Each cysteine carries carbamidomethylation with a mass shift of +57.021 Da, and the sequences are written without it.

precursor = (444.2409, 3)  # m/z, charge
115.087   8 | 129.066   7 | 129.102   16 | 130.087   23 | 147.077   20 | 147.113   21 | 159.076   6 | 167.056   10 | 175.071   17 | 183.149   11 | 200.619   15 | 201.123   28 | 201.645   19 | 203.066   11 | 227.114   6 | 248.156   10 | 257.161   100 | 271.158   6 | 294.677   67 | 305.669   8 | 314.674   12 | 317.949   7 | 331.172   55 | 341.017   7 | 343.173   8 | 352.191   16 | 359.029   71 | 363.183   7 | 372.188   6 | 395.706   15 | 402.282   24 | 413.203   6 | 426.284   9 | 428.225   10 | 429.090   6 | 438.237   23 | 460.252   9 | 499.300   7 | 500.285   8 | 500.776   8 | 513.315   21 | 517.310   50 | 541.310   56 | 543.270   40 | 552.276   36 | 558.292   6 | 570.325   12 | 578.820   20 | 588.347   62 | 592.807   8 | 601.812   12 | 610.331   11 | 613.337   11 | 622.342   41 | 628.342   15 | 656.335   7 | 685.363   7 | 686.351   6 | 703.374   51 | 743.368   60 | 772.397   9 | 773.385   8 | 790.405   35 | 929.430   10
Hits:
1) SSRPLSDADRVK | 99%
Mods: none
Chemical formula: C54H95N19O20
Theoretical neutral mass: 1329.7001 Da
Intensity explained: 73%
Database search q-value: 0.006
Neutral mass: 1329.701 Da
Cleavage: one end was not made by the enzyme
Assignments: 129.102 (y_1-H2O), 130.087 (y_1-NH3), 147.077 (a_2), 147.113 (y_1), 175.071 (b_2), 201.123 (int(LS)), 201.645 (y_3 2+), 203.066 (int(SD)), 271.158 (b_5 2+), 294.677 (y_5 2+), 305.669 (b_6-H2O 2+), 314.674 (b_6 2+), 331.172 (b_3), 343.173 (int(ADR)), 352.191 (y_6 2+), 363.183 (b_7-H2O 2+), 372.188 (b_7 2+), 395.706 (y_7 2+), 402.282 (y_3), 413.203 (int(PLSD)), 428.225 (b_4), 438.237 (precursor-H2O 3+), 499.300 (y_4-H2O), 500.285 (y_4-NH3), 500.776 (y_9 2+), 513.315 (a_5), 517.310 (y_4), 541.310 (b_5), 543.270 (b_10 2+), 578.820 (y_10 2+), 588.347 (y_5), 592.807 (b_11 2+), 610.331 (b_6-H2O), 613.337 (y_11-H2O 2+), 622.342 (y_11 2+), 628.342 (b_6), 685.363 (y_6-H2O), 686.351 (y_6-NH3), 703.374 (y_6), 743.368 (b_7), 772.397 (y_7-H2O), 773.385 (y_7-NH3), 790.405 (y_7), 929.430 (b_9)

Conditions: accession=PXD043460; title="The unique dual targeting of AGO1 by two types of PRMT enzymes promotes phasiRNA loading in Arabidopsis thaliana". The sample is from Arabidopsis thaliana. Protein cleavage by trypsin. The instrument was Q Exactive.